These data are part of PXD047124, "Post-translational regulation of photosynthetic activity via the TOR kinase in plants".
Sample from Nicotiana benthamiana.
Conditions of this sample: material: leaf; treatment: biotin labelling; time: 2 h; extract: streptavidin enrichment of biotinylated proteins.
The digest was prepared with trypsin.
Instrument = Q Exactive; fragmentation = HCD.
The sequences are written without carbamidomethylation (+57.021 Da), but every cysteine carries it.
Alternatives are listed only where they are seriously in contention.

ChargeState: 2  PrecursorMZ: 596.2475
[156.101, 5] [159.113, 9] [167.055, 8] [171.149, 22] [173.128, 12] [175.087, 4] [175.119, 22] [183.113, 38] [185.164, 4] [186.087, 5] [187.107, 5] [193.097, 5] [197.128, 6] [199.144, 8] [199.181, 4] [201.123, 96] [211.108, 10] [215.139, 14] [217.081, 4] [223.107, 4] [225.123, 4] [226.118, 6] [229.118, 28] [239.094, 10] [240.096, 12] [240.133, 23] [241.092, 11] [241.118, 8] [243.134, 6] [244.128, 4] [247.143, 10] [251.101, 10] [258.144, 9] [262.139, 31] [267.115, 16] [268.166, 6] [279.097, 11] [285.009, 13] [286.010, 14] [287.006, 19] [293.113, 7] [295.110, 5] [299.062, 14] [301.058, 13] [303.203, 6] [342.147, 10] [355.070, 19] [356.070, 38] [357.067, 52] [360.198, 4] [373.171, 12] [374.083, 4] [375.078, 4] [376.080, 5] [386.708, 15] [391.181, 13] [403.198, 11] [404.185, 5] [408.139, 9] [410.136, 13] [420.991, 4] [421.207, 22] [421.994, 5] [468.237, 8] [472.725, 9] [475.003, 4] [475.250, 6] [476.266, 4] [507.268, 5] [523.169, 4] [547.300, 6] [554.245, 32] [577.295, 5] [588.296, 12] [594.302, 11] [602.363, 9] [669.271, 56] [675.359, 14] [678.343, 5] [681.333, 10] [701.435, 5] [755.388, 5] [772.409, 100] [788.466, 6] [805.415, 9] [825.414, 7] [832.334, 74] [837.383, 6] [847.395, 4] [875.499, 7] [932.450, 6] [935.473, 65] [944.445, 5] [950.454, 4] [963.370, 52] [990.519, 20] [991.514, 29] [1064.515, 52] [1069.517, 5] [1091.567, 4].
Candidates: {"EVMYDYEDK": 0.99}
Calculated mass: 1190.4802 Da
Precursor error: +0.2 ppm
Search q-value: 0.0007
Ions assigned: 201.123 is a(2); 211.108 is b(2)-18; 229.118 is b(2); 244.128 is y(2)-18; 262.139 is y(2); 342.147 is b(3)-18; 373.171 is y(3)-18; 391.181 is y(3); 408.139 is int DYE; 410.136 is int MYD; 523.169 is int DYED; 554.245 is y(4); 669.271 is y(5); 832.334 is y(6); 963.370 is y(7)